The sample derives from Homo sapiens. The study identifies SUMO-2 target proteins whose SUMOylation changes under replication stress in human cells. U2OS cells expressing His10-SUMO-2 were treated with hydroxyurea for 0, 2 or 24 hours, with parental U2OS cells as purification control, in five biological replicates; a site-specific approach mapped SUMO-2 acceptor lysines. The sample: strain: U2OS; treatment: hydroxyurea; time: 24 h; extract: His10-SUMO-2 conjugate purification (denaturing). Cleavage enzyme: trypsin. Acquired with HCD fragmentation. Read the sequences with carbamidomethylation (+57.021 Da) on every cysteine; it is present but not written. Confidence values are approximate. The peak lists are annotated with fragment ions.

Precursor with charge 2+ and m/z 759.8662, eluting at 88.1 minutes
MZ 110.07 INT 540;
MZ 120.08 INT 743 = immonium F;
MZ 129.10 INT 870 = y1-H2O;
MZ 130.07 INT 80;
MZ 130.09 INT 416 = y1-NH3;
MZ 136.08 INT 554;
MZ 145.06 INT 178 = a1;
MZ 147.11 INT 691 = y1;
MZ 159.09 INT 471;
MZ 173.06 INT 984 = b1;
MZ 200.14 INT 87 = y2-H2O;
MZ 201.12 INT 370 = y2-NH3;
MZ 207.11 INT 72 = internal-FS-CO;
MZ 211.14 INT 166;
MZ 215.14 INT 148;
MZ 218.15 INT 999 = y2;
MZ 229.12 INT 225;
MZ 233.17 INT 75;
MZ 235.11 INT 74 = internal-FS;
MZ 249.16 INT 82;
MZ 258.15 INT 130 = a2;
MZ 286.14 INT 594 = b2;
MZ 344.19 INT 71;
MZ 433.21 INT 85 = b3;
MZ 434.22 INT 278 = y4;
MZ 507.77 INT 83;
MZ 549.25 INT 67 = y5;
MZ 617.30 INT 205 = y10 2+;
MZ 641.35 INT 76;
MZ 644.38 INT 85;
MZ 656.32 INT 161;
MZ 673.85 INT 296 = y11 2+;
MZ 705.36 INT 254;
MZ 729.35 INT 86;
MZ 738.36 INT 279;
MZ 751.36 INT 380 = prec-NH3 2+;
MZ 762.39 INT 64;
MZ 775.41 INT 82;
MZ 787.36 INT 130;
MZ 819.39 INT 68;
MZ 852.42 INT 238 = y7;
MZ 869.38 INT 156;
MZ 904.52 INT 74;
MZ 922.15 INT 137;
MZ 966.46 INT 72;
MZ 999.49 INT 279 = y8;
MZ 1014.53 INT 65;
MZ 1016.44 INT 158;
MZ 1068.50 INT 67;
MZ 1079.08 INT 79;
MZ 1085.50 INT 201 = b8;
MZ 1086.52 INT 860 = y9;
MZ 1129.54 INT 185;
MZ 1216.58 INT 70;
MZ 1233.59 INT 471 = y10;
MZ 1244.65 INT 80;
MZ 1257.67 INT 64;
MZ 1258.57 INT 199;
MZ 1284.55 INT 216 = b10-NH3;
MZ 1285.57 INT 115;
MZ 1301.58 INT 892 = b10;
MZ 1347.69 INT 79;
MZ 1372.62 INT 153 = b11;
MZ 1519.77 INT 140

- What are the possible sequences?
  [Carbamyl]-ELFSFFRDTDAK
Reliability: high